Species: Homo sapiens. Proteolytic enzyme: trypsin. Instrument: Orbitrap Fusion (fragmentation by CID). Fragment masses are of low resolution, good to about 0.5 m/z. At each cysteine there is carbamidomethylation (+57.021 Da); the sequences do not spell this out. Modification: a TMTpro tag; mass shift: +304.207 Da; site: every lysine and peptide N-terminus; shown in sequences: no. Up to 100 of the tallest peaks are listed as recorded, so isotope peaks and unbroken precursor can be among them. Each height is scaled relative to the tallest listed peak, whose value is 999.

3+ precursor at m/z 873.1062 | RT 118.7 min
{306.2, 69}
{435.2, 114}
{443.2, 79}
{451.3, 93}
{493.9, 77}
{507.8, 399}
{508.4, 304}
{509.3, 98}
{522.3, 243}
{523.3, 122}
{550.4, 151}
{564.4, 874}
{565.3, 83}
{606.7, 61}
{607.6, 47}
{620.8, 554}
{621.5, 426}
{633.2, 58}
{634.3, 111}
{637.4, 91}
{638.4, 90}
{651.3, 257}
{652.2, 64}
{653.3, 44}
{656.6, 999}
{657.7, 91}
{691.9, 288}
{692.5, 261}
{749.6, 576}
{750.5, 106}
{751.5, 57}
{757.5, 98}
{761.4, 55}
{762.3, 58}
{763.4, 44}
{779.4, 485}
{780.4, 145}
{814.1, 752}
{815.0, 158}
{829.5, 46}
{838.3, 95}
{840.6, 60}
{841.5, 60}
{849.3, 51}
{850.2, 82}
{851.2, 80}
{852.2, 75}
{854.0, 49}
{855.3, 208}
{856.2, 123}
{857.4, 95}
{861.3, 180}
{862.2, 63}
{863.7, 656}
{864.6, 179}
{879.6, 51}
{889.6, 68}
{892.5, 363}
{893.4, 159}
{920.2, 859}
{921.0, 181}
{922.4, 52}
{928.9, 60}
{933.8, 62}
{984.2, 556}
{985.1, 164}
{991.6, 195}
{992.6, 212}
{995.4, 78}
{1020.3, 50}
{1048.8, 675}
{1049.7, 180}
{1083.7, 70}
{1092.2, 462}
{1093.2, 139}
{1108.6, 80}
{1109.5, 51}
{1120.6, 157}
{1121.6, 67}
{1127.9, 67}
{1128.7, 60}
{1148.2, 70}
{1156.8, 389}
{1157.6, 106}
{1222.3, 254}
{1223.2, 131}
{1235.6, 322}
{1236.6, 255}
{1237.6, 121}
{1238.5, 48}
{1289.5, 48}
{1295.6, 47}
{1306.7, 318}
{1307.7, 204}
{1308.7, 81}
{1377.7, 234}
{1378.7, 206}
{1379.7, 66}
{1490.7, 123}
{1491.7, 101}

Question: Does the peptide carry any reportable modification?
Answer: The answer is no.

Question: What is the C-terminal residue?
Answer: That is arginine (R).

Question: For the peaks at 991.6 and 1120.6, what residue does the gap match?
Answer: Gap: 129.0 | Match: glutamate (E) | Residue mass: 129.0

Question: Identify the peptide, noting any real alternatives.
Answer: SMPHQEILAADEVLQESEMR
Match probability: 99%

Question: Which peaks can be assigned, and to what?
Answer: [(656.6, "b9²⁺"), (564.4, "b7²⁺"), (920.2, "b14²⁺"), (814.1, "b12²⁺"), (1048.8, "b16²⁺"), (863.7, "b13²⁺"), (749.6, "b11²⁺"), (984.2, "b15²⁺"), (620.8, "b8²⁺"), (779.4, "y6"), (1092.2, "b17²⁺"), (507.8, "b6²⁺"), (1156.8, "b18²⁺"), (892.5, "y7"), (1235.6, "y10"), (1306.7, "y11"), (691.9, "b10²⁺"), (651.3, "y5"), (1236.6, "y10 13C"), (1222.3, "b19²⁺"), (522.3, "y4"), (1377.7, "y12"), (1378.7, "y12 13C"), (1307.7, "y11 13C"), (991.6, "y8"), (893.4, "y7 13C"), (1120.6, "y9"), (780.4, "y6 13C"), (1490.7, "y13"), (435.2, "y3"), (634.3, "y5-NH3"), (1491.7, "y13 13C"), (757.5, "b4"), (443.2, "b5²⁺"), (306.2, "y2"), (1121.6, "y9 13C"), (652.2, "y5 13C"), (633.2, "y5-H2O"), (762.3, "y6-NH3"), (761.4, "y6-H2O")]